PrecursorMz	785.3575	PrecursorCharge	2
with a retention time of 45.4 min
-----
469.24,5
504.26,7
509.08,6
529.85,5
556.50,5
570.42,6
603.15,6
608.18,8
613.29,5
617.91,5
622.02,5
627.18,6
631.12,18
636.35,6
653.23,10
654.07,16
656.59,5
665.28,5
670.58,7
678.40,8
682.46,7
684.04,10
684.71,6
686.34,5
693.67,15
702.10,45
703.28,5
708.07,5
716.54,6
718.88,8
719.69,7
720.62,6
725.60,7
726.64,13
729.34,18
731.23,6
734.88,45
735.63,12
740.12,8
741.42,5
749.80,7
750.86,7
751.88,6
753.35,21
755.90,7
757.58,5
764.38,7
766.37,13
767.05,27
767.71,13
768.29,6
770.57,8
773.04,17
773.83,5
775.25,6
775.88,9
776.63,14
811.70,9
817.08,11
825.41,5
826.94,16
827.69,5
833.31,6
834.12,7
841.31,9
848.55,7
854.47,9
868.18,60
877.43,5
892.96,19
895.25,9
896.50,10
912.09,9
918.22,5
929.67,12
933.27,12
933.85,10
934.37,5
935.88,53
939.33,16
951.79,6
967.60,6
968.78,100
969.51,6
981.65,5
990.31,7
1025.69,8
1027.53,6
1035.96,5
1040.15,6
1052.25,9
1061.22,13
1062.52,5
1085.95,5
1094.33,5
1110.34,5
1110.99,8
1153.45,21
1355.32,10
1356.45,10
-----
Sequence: DSDVTLADPFAGSQF
Reliability: confident, 98%
Elemental formula: C69H100N16O26 | Explained intensity: 22% | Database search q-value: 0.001 | Protein match: Metal-dependent carboxypeptidase (cxp, Q9HMB7) | Residues: 192-206 | Taxon: Halobacterium salinarum | Neutral mass: 1568.700 Da | Peptide ends: one end was not made by the enzyme | Residues the ladder does not order: D1-V4, P9-F10, A11-F15
Fragment matches: 509.08 y5, 753.35 y7 +PF, 868.18 y8 +D, 939.33 y9 +A, 1052.25 y10 +L, 1153.45 y11 +T, 631.12 b6, 702.10 b7 +A, 817.08 b8 +D, 1061.22 b10 +PF, 684.04 b7-H2O, 603.15 a6, 703.28 b7 13C

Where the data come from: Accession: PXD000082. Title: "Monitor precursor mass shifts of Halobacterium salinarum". Organisms in this study: Halobacterium salinarum and Homo sapiens. Cells lysed; gas vesicles removed by flotation and ultracentrifugation (GV-depleted lysate); proteins trypsin-digested, C18 spin-column cleanup; LC-MS/MS on LTQ-Orbitrap XL, SEQUEST search. The sample: strain: NRC-1; material: gas vesicle-depleted cell lysate; medium: complex Halobacterium medium with trace metals (CM+). Digestion protease: trypsin. Fragmentation type: CID. Low-resolution MS/MS; allow 0.5 m/z on fragment masses.